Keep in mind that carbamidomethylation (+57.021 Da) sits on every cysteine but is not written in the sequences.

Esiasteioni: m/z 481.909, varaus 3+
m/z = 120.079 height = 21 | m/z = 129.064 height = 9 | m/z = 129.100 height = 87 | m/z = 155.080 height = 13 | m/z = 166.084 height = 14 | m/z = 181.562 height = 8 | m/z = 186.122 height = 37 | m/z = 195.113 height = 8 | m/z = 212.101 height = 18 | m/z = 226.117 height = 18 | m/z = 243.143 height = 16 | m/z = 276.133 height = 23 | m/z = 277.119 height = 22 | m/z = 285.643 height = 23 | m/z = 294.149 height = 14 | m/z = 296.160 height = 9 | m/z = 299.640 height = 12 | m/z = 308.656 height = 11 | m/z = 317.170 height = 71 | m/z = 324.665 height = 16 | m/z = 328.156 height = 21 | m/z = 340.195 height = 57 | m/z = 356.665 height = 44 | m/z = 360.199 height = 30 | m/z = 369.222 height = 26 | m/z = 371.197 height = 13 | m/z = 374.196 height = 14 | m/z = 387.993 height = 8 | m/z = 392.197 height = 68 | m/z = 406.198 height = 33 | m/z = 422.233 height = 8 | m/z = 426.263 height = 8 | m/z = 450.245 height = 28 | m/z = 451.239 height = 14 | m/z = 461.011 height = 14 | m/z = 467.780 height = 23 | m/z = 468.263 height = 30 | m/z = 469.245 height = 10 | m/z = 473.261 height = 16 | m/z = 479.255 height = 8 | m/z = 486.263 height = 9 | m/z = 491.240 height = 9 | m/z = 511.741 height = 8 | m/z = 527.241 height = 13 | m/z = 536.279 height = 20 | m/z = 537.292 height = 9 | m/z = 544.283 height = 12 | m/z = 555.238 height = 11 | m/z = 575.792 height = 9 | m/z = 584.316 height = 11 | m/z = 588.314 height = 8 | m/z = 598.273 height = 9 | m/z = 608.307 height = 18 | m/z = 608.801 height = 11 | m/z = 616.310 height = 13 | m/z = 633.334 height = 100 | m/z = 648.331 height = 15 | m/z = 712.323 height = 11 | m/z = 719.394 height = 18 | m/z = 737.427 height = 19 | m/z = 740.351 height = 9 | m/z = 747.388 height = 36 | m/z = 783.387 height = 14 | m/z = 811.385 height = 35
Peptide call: AGKGM(ox)HGGVPGGKQF
Estimated probability: 98%
Other possibilities: none
Mods: oxidation on M5
Monoisotopic mass: 1442.7089 Da
Matched intensity: 49%
Backbone bonds with an ion: 10 of 14
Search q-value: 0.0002
Taxon: Homo sapiens
Neutral mass: 1442.705 Da
Residues whose order the peaks leave open: A1-G2, K3-H6
Annotation:
120.08 → b3-H2O++
129.06 → b2
166.08 → y1
212.10 → internal PGG
243.14 → internal GKG
276.13 → y2-H2O
277.12 → y2-NH3
294.15 → y2
299.64 → b6++
308.66 → y6-NH3++
317.17 → y6++
328.16 → b7++
340.20 → internal PGGK
356.67 → b8++
406.20 → b9++
422.23 → y3
479.26 → y4
511.74 → b12++
536.28 → y5
575.79 → b13++
598.27 → b6
616.31 → y6-NH3
633.33 → y6
712.32 → b8
747.39 → b9-CH4SO
783.39 → a9
811.39 → b9

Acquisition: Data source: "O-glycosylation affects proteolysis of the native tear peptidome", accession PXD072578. Sample origin: Homo sapiens. The sample: material: tear fluid; extract: endogenous peptides (10 kDa filtrate). Protease: none. Spectra from Orbitrap Eclipse, fragmentation method HCD.